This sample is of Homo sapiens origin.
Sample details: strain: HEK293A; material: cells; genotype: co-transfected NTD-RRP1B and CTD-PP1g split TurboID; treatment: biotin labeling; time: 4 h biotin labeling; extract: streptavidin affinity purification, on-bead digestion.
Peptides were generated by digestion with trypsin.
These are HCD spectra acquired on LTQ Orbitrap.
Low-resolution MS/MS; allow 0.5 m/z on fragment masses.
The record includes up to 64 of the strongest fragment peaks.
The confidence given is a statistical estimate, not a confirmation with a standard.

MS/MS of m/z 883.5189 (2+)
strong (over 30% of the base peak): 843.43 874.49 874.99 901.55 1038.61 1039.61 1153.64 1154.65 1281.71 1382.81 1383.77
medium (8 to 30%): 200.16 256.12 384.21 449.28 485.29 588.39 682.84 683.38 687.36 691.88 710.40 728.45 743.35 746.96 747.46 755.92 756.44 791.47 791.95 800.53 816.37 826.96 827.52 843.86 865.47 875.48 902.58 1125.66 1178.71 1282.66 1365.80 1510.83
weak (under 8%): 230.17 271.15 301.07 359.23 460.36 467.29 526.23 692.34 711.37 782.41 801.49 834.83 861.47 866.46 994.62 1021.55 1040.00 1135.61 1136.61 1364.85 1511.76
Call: IAAKTKDHTLVQTIAR
Chance of being right: 0.99
Modifications: none | Molecular formula: C77H136N24O23 | Theoretical neutral mass: 1765.0210 Da | Precursor mass error: +1.3 ppm | Explained intensity: 69% | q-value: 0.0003 | Taxon: Homo sapiens | Observed mass: 1765.023 Da | Order not fixed by the main ion series: I14-R16
Assignments: b3 256.12 | y3 359.23 | b4 384.21 | y4 460.36 | b5-H2O 467.29 | b5 485.29 | y5 588.39 | y12-H2O 2+ 682.84 | y6 687.36 | y12 2+ 691.88 | b7-H2O 710.40 | b7 728.45 | y13-H2O 2+ 746.96 | y13 2+ 755.92 | y14 2+ 791.95 | y7 800.53 | y7 isotope 801.49 | y15 2+ 826.96 | b8 865.47 | b8 isotope 866.46 | p-H2O 2+ 874.49 | y8 901.55 | y8 isotope 902.58 | y9-NH3 1021.55 | y9 1038.61 | y9 isotope 1039.61 | y10-H2O 1135.61 | y10 1153.64 | y10 isotope 1154.65 | b11 1178.71 | y11 1281.71 | y11 isotope 1282.66 | y12-H2O 1364.85 | y12-NH3 1365.80 | y12 1382.81 | y12 isotope 1383.77 | y13 1510.83 | y13 isotope 1511.76